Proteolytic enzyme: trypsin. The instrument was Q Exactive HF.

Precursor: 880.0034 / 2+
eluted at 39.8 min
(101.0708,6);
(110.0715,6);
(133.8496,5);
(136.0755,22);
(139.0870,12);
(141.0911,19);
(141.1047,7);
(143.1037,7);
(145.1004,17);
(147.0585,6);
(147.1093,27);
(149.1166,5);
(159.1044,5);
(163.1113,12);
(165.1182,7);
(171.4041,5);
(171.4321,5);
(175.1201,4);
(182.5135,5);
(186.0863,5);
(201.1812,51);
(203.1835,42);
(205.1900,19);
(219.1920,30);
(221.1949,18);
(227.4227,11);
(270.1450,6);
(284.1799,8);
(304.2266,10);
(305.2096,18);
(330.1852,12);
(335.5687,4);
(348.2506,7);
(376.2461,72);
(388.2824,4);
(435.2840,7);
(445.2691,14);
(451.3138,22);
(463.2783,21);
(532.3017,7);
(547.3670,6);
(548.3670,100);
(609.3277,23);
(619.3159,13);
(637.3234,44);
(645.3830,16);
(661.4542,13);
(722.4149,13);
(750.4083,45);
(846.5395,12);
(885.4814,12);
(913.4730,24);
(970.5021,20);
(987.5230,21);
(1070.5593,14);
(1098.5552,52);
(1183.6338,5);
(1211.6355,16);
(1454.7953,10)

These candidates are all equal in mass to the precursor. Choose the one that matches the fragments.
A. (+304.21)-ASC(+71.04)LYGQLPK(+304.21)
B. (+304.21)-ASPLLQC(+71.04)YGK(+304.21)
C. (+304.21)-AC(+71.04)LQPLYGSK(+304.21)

Answer: A
How many b and y ions match? 12 for A, 3 for B and 2 for C.

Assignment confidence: high
Peaks accounted for:
101.0708,Q immonium
136.0755,Y immonium
186.0863,internal-GQ
305.2096,whole tag
348.2506,a(1)
376.2461,b(1)
435.2840,a(2)
445.2691,b(2)-H2O
451.3138,y(1)
463.2783,b(2)
548.3670,y(2)
609.3277,a(3)
619.3159,b(3)-H2O
637.3234,b(3)
661.4542,y(3)
722.4149,a(4)
750.4083,b(4)
846.5395,y(5)
885.4814,a(5)
913.4730,b(5)
970.5021,b(6)
1070.5593,a(7)
1098.5552,b(7)
1183.6338,a(8)
1211.6355,b(8)